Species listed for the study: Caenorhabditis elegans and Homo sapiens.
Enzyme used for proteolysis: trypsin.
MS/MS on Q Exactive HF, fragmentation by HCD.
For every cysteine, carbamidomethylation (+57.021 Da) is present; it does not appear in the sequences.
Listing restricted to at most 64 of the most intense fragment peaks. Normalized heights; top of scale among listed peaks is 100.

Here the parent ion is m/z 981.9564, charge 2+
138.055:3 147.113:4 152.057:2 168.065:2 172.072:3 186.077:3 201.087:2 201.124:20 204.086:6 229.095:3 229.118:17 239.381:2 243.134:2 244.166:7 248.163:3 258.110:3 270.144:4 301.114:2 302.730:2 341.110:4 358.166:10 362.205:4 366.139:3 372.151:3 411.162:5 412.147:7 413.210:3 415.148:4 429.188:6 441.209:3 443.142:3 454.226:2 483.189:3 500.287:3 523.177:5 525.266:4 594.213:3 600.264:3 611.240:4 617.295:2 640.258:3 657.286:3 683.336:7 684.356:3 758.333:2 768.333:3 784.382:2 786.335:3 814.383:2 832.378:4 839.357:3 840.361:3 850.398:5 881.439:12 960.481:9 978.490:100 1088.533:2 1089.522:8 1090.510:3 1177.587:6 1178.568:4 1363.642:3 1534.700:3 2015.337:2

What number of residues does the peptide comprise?
A total of 19 residues.

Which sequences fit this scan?
DLEAGNGEAQPPTGTYNTK - very strong, 99%

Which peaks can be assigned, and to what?
y(1)+ 147.113 | y(2)+ 248.163 | y(3)+ 362.205 | y(4)+ 525.266 | y(6)+ 683.336 | y(7)+ 784.382 | y(8)+ 881.439 | y(9)+ 978.490 | y(11)+ 1177.587 | y(13)+ 1363.642 | y(15)+ 1534.700 | b(2)+ 229.118 | b(3)+ 358.166 | b(6)+ 600.264 | b(7)+ 657.286 | b(8)+ 786.335 | y(9)-H2O+ 960.481 | y(10)-H2O+ 1088.533 | y(10)-NH3+ 1089.522 | b(7)-NH3+ 640.258 | b(9)-H2O+ 839.357 | a(2)+ 201.124 | a(8)+ 758.333 | int. GN 172.072 | int. EA 201.087 | int. GNG 229.095 | int. LE 243.134 | int. EAG 258.110 | int. NGE 301.114 | int. EAGN 372.151 | int. PPTGTY 617.295 | b(9)-H2O+ isotope 840.361

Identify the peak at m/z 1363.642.
m/z 1363.642 is y(13)+: the last 13 residues (GEAQPPTGTYNTK), charge 1+.

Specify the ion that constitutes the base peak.
The peak at m/z 978.490 is the ion y(9)+, which here means the last 9 residues (PPTGTYNTK), charge 1+.